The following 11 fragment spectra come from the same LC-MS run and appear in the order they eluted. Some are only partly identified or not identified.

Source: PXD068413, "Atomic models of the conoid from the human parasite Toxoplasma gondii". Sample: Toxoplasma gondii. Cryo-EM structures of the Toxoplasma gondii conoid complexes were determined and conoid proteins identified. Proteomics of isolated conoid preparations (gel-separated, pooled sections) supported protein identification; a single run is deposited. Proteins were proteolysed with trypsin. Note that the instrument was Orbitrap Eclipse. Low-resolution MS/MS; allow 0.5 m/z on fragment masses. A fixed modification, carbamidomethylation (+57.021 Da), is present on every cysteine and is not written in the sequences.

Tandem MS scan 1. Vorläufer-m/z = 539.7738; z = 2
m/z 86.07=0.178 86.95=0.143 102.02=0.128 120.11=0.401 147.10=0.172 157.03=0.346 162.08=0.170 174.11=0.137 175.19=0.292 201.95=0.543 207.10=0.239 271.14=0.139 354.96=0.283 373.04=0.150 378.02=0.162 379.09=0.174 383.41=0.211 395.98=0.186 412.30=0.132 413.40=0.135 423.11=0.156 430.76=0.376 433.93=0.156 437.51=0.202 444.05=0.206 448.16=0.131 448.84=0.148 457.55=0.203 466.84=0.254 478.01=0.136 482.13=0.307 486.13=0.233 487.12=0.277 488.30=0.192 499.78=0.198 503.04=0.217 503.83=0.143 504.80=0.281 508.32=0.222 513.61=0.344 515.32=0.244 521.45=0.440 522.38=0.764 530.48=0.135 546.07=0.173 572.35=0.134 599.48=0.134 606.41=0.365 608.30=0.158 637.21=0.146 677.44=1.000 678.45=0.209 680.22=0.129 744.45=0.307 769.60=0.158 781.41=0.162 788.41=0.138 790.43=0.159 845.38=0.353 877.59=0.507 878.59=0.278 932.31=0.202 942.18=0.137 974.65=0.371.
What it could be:
1. NSSLATQTEK (99%)
Mods: none
Share of listed intensity explained: 21%
Cleavages seen: 5 of 9
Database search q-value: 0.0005
Protein: SAC1 phosphoinositide phosphatase, putative (TGME49_316230, S8EX57)
Organism: Toxoplasma gondii
Labelled peaks: {"y1": 147.10, "y5": 606.41, "y6": 677.44, "y7": 790.43, "y7^2+": 395.98, "y8": 877.59, "b3-H2O": 271.14, "a2": 174.11, "Imm-L/I": 86.07, "y6 isotope": 678.45, "y8 isotope": 878.59}

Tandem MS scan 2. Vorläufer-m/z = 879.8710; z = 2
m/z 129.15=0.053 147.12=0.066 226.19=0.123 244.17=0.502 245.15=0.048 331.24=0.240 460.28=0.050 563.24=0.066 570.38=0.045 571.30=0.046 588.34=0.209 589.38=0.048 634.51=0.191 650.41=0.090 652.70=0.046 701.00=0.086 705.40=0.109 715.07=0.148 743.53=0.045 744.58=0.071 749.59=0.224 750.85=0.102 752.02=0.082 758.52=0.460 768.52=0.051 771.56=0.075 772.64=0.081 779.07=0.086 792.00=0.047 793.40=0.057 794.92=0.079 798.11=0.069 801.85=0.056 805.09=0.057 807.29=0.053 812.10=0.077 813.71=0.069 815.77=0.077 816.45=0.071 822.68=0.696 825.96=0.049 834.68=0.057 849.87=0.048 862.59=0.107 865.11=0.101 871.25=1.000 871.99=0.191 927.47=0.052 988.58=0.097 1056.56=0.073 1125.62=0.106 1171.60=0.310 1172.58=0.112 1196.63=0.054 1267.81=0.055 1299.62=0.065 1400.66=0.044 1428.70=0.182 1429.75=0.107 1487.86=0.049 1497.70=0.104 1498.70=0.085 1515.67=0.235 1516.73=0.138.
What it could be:
1. DSCEAAHREDQESPK (99%)
Mods: only the fixed ones
Share of listed intensity explained: 73%
Cleavages seen: 13 of 14
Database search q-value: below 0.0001
Protein: Uncharacterized protein (TGME49_234250, S8ETW5)
Organism: Toxoplasma gondii
Labelled peaks: {"y1": 147.12, "y2": 244.17, "y3": 331.24, "y4": 460.28, "y5": 588.34, "y8": 988.58, "y9": 1125.62, "y10": 1196.63, "y11": 1267.81, "y11^2+": 634.51, "y13^2+": 779.07, "y14^2+": 822.68, "b5": 563.24, "b7": 771.56, "b8": 927.47, "b9": 1056.56, "b10": 1171.60, "b11": 1299.62, "b11^2+": 650.41, "b12": 1428.70, "b12^2+": 715.07, "b13": 1515.67, "b13^2+": 758.52, "y1-H2O": 129.15, "y2-H2O": 226.19, "y5-H2O": 570.38, "y5-NH3": 571.30, "b13-H2O": 1497.70, "a12": 1400.66, "prec-H2O^2+": 871.25, "y5 isotope": 589.38, "b10 isotope": 1172.58, "b12 isotope": 1429.75, "b13-H2O isotope": 1498.70, "b13 isotope": 1516.73}

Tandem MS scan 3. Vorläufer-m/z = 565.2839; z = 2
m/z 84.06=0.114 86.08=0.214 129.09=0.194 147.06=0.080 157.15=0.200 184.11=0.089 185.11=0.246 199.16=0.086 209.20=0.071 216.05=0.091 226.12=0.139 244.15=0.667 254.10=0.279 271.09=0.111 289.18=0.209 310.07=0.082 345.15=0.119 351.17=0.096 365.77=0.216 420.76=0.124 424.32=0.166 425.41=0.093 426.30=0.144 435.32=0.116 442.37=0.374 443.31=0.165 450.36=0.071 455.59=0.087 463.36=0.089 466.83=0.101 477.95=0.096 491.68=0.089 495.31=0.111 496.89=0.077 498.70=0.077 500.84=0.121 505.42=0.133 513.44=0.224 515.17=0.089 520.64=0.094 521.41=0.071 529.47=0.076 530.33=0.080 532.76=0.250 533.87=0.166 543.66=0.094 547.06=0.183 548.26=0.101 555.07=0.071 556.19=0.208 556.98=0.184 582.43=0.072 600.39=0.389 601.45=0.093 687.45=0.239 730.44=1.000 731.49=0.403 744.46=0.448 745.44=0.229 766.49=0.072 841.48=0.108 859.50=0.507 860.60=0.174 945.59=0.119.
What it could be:
1. IASQPTGADNR (55%)
2. RNGDEEGKPK (20%)
3. anything else (25%)
Labelled peaks (best match): {"y2": 289.18, "y7": 730.44, "y7^2+": 365.77, "y9": 945.59, "b2": 185.11, "b9": 841.48, "y2-H2O": 271.09, "b3-H2O": 254.10, "a3": 244.15, "a2 or y1-H2O": 157.15, "prec-H2O^2+": 556.19, "y7 isotope": 731.49}

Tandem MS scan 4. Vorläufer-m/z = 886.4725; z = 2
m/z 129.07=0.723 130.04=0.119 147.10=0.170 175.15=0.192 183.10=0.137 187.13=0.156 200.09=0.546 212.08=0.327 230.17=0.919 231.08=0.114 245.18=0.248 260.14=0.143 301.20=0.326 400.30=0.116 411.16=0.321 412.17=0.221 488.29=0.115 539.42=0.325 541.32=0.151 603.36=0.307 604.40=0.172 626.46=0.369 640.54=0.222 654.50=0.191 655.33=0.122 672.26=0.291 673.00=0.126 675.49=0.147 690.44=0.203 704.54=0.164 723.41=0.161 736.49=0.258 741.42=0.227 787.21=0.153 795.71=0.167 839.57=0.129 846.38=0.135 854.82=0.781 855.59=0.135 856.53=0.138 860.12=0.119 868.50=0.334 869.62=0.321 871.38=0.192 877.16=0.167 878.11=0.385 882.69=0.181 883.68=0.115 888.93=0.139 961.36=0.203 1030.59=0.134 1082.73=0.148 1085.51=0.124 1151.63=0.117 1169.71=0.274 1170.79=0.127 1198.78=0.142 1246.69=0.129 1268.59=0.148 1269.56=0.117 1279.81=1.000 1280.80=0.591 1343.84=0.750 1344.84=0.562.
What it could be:
1. AQTKPGGGNSALSPM[+15.9949]VLK (99%)
Mods: oxidation on M15
Share of listed intensity explained: 37%
Cleavages seen: 10 of 17
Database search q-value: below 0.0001
Protein: C3H1-type domain-containing protein (TGRH88_061540, A0A7J6JW67)
Organism: Toxoplasma gondii
Labelled peaks: {"y1": 147.10, "y2": 260.14, "y5": 603.36, "y6": 690.44, "y9": 961.36, "y13": 1246.69, "y14": 1343.84, "y15^2+": 736.49, "y16^2+": 787.21, "b2": 200.09, "b3": 301.20, "b7": 640.54, "b12": 1082.73, "b13": 1169.71, "y1-H2O": 129.07, "y4-H2O": 488.29, "y8-H2O": 856.53, "b2-NH3": 183.10, "b4-H2O": 411.16, "b13-H2O": 1151.63, "b13 isotope": 1170.79, "y14 isotope": 1344.84}

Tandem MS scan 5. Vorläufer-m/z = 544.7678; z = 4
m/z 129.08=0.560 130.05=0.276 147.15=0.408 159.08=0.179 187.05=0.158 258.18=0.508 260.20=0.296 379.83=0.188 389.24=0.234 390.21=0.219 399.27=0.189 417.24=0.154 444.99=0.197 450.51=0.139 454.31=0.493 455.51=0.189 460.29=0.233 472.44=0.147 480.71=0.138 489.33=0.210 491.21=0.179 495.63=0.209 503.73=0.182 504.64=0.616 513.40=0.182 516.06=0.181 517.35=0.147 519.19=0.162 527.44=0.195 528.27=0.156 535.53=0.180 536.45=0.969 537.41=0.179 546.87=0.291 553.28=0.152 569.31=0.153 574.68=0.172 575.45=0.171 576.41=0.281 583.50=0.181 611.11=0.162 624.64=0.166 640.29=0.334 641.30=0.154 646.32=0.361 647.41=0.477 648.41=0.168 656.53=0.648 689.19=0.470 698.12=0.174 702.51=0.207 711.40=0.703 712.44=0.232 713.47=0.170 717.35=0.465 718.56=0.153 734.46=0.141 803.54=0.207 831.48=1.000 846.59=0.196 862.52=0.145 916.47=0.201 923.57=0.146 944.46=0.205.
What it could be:
1. GAELPHKPSFTQTAASVCM[+15.9949]K (99%)
Mods: oxidation on M19
Share of listed intensity explained: 28%
Cleavages seen: 10 of 19
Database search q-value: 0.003
Protein: Microtubule associated protein SPM2 (SPM2, S8GR18)
Organism: Toxoplasma gondii
Labelled peaks: {"y1": 147.15, "y3": 454.31, "y4": 553.28, "y5": 640.29, "y6": 711.40, "b2": 129.08, "b3": 258.18, "b11^2+": 583.50, "b12^2+": 647.41, "b13^2+": 698.12, "b16-H2O^2+": 803.54, "y3 isotope": 455.51, "y5 isotope": 641.30, "y6 isotope": 712.44}

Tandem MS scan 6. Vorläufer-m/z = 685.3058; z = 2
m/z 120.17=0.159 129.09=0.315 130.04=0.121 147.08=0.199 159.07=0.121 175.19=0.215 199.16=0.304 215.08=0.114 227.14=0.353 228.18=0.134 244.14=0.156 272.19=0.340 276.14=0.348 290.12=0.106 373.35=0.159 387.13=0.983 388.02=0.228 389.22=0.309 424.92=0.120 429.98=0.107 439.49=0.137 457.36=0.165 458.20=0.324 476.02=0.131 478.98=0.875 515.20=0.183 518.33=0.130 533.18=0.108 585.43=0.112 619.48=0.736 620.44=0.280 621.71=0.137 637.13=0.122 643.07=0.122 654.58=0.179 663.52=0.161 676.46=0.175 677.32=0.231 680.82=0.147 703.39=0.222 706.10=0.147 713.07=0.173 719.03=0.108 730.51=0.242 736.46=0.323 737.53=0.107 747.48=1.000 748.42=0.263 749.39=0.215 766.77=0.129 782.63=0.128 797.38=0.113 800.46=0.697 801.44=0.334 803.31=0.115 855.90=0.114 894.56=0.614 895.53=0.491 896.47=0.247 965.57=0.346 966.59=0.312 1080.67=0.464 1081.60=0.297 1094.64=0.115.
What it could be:
1. ECDAFQTELTR (99%)
Mods: only the fixed ones
Share of listed intensity explained: 47%
Cleavages seen: 9 of 10
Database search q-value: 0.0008
Protein: Uncharacterized protein (TGME49_271090, S8F1J0)
Organism: Toxoplasma gondii
Labelled peaks: {"y1": 175.19, "y2": 276.14, "y3": 389.22, "y4": 518.33, "y5": 619.48, "y6": 747.48, "y7": 894.56, "y8": 965.57, "y9": 1080.67, "b2": 290.12, "b4": 476.02, "b9": 1094.64, "y6-NH3": 730.51, "b2-H2O": 272.19, "b3-H2O": 387.13, "b4-H2O": 458.20, "prec-H2O^2+": 676.46, "Imm-F": 120.17, "b3-H2O isotope": 388.02, "y5 isotope": 620.44, "y6 isotope": 748.42, "y9 isotope": 1081.60}

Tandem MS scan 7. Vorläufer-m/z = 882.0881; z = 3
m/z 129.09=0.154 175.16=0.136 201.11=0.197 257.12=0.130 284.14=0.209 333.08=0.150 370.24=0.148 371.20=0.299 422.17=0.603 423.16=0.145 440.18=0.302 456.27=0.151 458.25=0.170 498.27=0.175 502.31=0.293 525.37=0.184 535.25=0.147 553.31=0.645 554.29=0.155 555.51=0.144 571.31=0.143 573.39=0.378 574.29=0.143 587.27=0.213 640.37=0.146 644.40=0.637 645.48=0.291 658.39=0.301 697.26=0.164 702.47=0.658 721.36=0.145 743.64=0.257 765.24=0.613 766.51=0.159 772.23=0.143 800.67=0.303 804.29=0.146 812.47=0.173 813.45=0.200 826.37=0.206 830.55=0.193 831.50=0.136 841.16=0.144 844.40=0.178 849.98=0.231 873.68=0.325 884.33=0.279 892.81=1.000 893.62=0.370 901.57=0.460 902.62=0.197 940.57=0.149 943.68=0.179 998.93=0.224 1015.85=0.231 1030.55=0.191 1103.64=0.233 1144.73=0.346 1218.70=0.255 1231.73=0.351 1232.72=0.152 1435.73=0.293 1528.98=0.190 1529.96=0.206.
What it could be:
1. QGDSSLSGEPSAPTVSNEGTVAAGQAAR (90%)
Mods: none
Share of listed intensity explained: 44%
Cleavages seen: 12 of 27
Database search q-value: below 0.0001
Protein: Uncharacterized protein (TGME49_319510, A0A125YM63)
Organism: Toxoplasma gondii
Labelled peaks: {"y1": 175.16, "y5": 502.31, "y6": 573.39, "y7": 644.40, "y8": 743.64, "y10": 901.57, "y11": 1030.55, "y12": 1144.73, "y13": 1231.73, "y16": 1528.98, "y16^2+": 765.24, "y17^2+": 800.67, "y19^2+": 892.81, "b3-NH3": 284.14, "b4-H2O": 370.24, "b4-NH3": 371.20, "b5-NH3": 458.25, "b6-NH3": 571.31, "b10-H2O": 940.57, "y6 isotope": 574.29, "y7 isotope": 645.48, "y10 isotope": 902.62, "y13 isotope": 1232.72, "y16 isotope": 1529.96}

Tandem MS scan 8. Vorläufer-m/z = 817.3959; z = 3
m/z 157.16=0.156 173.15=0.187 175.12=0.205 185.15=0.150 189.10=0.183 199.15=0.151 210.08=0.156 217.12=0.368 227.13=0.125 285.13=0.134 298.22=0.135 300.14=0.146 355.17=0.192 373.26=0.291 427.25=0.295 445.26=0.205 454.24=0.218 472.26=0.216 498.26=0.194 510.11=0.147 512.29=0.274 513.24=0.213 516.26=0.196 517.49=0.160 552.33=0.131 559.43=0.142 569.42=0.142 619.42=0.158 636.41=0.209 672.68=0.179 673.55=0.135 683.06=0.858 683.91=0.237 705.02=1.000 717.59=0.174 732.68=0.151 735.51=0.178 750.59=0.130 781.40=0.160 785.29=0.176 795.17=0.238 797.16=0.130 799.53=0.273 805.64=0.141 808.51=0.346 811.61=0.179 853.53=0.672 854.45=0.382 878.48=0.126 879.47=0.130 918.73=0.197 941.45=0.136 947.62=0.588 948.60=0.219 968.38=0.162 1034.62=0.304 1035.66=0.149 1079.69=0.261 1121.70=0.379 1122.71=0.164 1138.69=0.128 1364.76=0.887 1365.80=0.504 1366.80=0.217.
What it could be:
1. SELDAVGTVDVPEGLDPHEGSAQK (99%)
Mods: none
Share of listed intensity explained: 42%
Cleavages seen: 9 of 23
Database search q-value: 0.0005
Protein: Transmembrane protein (TGME49_275460, S8ESM0)
Organism: Toxoplasma gondii
Labelled peaks: {"y6": 619.42, "y8": 853.53, "y11": 1138.69, "y13": 1364.76, "y13^2+": 683.06, "y14^2+": 732.68, "y18^2+": 918.73, "b2": 217.12, "b4": 445.26, "b5": 516.26, "b16^2+": 799.53, "y5-H2O": 472.26, "b2-H2O": 199.15, "b5-H2O": 498.26, "b22-H2O^2+": 1079.69, "a2": 189.10, "b4-H2O or y8^2+": 427.25, "y9 or y19^2+": 968.38, "prec-H2O^3+": 811.61, "y8 isotope": 854.45, "y13 isotope": 1365.80}

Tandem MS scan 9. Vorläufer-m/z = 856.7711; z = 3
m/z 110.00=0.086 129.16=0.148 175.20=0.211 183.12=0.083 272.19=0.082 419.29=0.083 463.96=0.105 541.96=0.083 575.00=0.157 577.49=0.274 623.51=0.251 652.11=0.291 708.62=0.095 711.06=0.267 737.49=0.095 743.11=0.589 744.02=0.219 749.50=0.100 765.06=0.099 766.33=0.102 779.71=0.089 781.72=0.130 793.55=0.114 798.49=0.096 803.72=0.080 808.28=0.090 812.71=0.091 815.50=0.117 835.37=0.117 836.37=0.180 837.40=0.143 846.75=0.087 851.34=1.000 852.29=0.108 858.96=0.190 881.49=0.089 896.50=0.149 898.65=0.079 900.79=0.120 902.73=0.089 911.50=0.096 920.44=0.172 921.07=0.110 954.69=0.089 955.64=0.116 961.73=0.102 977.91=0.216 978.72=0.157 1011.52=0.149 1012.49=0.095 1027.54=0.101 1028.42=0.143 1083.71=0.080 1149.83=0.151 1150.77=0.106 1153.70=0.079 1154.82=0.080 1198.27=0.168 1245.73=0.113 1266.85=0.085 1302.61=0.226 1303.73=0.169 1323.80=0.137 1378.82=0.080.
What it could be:
1. RAPVSSLSGVQALGPHDFTLCAER (99%)
Mods: only the fixed ones
Share of listed intensity explained: 40%
Cleavages seen: 11 of 23
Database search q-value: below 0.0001
Protein: Uncharacterized protein (TGME49_256840, S8F3I2)
Organism: Toxoplasma gondii
Labelled peaks: {"y1": 175.20, "y6": 749.50, "y7": 896.50, "y8": 1011.52, "y9^2+": 575.00, "y10": 1245.73, "y10^2+": 623.51, "y11": 1302.61, "y12^2+": 708.62, "y14^2+": 808.28, "b8": 798.49, "b10": 954.69, "b11^2+": 541.96, "b12": 1153.70, "b12^2+": 577.49, "b13": 1266.85, "b14": 1323.80, "b15^2+": 711.06, "b16^2+": 779.71, "a1": 129.16, "y21-H2O^3+ or y21-NH3^3+": 743.11, "Imm-H": 110.00, "y8 isotope": 1012.49, "y11 isotope": 1303.73}

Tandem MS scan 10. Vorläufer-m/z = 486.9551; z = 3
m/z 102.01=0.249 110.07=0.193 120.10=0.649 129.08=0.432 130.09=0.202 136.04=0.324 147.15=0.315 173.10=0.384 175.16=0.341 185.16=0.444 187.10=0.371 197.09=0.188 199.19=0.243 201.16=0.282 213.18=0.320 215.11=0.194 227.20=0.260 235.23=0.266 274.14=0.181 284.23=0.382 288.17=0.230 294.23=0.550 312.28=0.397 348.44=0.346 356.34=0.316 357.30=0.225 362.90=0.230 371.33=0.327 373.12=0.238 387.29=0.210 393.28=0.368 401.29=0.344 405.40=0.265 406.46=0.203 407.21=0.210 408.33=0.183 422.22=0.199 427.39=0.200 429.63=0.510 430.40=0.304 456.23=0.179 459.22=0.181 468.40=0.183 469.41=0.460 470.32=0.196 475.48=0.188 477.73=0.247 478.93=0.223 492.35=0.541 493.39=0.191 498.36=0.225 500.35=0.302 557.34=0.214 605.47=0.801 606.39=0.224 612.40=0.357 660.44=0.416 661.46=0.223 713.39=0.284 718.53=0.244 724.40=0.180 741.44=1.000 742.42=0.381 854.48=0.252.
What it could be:
1. MRLPNELLVVFK (99%)
Mods: none
Share of listed intensity explained: 37%
Cleavages seen: 10 of 11
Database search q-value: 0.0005
Protein: Myosin H (TGME49_243250, A0A125YQD4)
Organism: Toxoplasma gondii
Labelled peaks: {"y1": 147.15, "y2": 294.23, "y3": 393.28, "y4": 492.35, "y5": 605.47, "y6": 718.53, "b2": 288.17, "b3": 401.29, "b3^2+": 201.16, "b4": 498.36, "b5": 612.40, "b6": 741.44, "b6^2+": 371.33, "b7": 854.48, "Imm-F": 120.10, "y4 isotope": 493.39, "y5 isotope": 606.39, "b6 isotope": 742.42}

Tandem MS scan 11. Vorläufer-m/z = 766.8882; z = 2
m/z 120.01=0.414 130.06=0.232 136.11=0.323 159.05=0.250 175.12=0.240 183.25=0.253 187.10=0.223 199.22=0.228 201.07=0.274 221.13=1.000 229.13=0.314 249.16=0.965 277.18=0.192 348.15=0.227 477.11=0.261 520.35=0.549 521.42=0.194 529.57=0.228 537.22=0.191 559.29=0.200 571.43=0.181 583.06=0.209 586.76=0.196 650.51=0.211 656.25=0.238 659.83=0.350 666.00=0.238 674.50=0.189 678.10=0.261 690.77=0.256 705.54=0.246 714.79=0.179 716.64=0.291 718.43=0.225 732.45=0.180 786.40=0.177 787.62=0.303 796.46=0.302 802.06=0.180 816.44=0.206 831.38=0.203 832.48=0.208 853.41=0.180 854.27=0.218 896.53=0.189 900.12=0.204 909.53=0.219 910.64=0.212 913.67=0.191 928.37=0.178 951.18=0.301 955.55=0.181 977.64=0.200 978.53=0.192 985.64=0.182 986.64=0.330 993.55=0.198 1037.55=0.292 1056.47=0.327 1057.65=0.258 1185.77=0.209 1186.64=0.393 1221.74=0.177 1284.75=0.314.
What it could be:
1. TFVEFIM[+15.9949]EPLYK (99%)
Mods: oxidation on M7
Share of listed intensity explained: 32%
Cleavages seen: 7 of 11
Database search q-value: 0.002
Protein: Elongation factor 2 family protein (TGME49_286080, S8GGS4)
Organism: Toxoplasma gondii
Labelled peaks: {"y4": 520.35, "y6": 796.46, "y7": 909.53, "y8": 1056.47, "y10": 1284.75, "y11^2+": 716.64, "b2": 249.16, "b3": 348.15, "a2": 221.13, "Imm-F": 120.01, "Imm-Y": 136.11, "y4 isotope": 521.42, "y8 isotope": 1057.65}